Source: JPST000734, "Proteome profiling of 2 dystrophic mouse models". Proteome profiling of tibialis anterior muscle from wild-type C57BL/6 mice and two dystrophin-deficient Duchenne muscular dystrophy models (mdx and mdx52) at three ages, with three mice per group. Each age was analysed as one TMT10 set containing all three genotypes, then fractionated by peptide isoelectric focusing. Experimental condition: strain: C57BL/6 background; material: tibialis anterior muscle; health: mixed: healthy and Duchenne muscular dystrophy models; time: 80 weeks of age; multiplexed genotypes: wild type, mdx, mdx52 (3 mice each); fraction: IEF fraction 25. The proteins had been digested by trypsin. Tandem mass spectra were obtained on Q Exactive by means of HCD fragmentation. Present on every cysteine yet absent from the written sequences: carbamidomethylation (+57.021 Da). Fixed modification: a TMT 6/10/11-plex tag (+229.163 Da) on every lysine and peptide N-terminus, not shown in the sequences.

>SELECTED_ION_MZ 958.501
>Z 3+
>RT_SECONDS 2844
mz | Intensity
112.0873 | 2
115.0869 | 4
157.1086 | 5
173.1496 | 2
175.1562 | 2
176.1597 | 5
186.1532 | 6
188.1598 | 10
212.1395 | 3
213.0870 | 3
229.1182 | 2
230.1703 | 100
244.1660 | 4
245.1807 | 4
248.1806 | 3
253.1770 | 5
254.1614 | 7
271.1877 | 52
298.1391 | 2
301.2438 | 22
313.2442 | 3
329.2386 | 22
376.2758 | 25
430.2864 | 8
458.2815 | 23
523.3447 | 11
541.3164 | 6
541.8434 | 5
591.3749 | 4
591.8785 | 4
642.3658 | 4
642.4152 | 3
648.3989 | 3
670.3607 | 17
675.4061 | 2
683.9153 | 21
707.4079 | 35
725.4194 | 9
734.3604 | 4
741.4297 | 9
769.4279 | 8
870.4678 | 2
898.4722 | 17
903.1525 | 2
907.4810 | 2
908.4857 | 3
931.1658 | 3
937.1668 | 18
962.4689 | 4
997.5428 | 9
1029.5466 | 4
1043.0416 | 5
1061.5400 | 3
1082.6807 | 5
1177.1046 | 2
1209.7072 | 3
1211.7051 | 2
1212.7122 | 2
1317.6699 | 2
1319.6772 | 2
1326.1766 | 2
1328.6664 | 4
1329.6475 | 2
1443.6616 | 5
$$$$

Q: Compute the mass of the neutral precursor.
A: Subtract 1.00728 from the m/z and multiply the result by 3: 2872.481 Da.

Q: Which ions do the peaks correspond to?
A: 376.28 is y1, 523.34 is y2, 725.42 is y3, 1082.68 is y4, 541.84 is y4(2+), 591.37 is y5(2+), 648.40 is y6(2+), 683.92 is y7(2+), 741.43 is y8(2+), 329.24 is b1, 458.28 is b2, 734.36 is b4, 962.47 is b6, 1061.54 is b7, 707.41 is y3-18, 675.41 is y7-17(2+), 898.47 is y11-17(2+), 541.32 is b3-64, 670.36 is b4-64, 769.43 is b5-64, 997.54 is b7-64, 1443.66 is b11-64, 301.24 is a1, 430.29 is a2, 937.17 is parent-64(3+), 642.42 is internal-ANVK, 230.17 is tag ion, 591.88 is y5(2+)+i

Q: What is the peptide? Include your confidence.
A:
1. VEM[+15.9949]EVEVSEDDANVKW[+15.9949]FK (0.90)

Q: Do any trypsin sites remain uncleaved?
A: 1, C-terminal to K15.

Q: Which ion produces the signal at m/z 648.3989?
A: It is y6(2+) at m/z 648.3989: the last 6 residues (NVKWFK), charge 2+.

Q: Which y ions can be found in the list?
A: y1, y2, y3, y4, y5, y6, y7 and y8.

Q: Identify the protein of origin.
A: Myosin-binding protein C, slow-type (Mybpc1, A0A571BEN1), residues 346 to 363.